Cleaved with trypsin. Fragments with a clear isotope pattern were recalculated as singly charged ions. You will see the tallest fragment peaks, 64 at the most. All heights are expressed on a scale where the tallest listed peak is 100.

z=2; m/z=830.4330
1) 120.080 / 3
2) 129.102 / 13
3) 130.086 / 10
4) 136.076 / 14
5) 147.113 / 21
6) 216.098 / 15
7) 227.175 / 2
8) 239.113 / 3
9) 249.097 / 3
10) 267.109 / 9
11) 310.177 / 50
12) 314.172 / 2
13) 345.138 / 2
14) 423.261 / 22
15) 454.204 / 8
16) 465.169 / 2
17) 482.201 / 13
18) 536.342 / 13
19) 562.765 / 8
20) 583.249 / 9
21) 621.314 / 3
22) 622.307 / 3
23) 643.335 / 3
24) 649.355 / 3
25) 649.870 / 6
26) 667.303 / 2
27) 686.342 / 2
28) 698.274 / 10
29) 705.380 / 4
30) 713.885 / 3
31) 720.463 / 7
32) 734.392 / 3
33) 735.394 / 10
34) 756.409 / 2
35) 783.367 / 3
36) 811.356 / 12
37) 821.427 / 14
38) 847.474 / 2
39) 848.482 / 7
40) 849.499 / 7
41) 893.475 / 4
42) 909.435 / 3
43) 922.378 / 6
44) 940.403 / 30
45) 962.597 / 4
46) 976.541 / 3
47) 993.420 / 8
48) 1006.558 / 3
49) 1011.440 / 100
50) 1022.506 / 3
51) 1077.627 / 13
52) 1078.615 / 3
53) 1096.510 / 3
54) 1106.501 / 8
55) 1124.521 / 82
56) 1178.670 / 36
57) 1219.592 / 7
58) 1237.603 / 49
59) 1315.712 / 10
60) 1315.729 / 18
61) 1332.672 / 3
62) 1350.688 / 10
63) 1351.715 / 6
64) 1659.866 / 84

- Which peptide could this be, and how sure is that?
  {"SQEHTDLEALLLYK": "very strong, 99%"}

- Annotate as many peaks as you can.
  1011.440 [b9]; 1659.866 [precursor]; 1124.521 [b10]; 310.177 [y2]; 1237.603 [b11]; 1178.670 [y10]; 940.403 [b8]; 423.261 [y3]; 147.113 [y1]; 1315.729 [y11]; 216.098 [b2]; 136.076 [imm. Y]; 821.427 [precursor-H2O++]; 1077.627 [y9]; 129.102 [y1-H2O]; 482.201 [b4]; 536.342 [y4]; 811.356 [b7]; 1350.688 [b12]; 698.274 [b6]; 130.086 [y1-NH3]; 583.249 [b5]; 267.109 [int EH]; 454.204 [a4]; 993.420 [b9-H2O]; 562.765 [b10++]; 1106.501 [b10-H2O]; 1219.592 [b11-H2O]; 720.463 [y6]; 849.499 [y7]; 922.378 [b8-H2O]; 962.597 [y8]; 239.113 [int HT]; 649.355 [y11-H2O++]; 249.097 [int EH-H2O]; 783.367 [a7]; 1332.672 [b12-H2O]; 713.885 [y12-H2O++]; 345.138 [b3]; 227.175 [int LL]; 314.172 [int LEA]; 465.169 [b4-NH3]

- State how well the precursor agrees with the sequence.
  The error is -0.1 ppm relative to the theoretical m/z of 830.4331.

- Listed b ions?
  b2, b3, b4, b5, b6, b7, b8, b9, b10, b11 and b12.